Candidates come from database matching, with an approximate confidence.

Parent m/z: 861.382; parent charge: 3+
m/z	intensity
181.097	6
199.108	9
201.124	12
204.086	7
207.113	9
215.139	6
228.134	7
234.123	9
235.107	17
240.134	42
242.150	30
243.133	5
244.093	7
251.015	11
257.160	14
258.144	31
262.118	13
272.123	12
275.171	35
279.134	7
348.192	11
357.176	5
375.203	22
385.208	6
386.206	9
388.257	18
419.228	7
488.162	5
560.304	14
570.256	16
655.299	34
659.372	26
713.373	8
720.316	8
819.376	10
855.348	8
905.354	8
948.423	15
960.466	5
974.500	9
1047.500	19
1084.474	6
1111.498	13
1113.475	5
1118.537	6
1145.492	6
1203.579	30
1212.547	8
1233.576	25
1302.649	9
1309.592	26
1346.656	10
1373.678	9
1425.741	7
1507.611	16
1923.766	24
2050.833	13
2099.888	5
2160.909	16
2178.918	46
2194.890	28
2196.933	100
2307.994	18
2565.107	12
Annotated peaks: y2 +QK at 275.171 | y3 +L at 388.257 | y5 +GD at 560.304 | y6 +V at 659.372 | y10 at 1113.475 | y19 at 2099.888 | y20 +P at 2196.933 | b3 +GSL at 258.144 | b4 +Q at 386.206 | b16^2 at 855.348 | b18 +VD at 1923.766 | b21 +VGD at 2194.890 | b22 +L at 2307.994 | y2-18 at 257.160 | y20-18 at 2178.918 | b3-18 at 240.134 | b22-18^2 at 1145.492 | int. SL at 201.124 | int. LQ at 242.150 | int. NE at 244.093 | int. DVG at 272.123 | int. DLQ at 357.176 | int. VGDL at 385.208
Best match: GSLQPGTSHVNEFDSDVDVGDLQK with a calcium ion in place of two protons (+37.947 Da) (unlocalised)
Estimated confidence: 40%
Measured neutral mass: 2581.124 Da

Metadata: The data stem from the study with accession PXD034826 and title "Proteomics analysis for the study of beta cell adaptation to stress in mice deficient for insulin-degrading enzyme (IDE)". Source organism: Mus musculus. Sample details: strain: NOD; material: pancreatic islets. The digestion used trypsin. Instrument for these spectra: timsTOF. Fragment peaks have been charge-reduced to 1+ wherever their charge could be determined.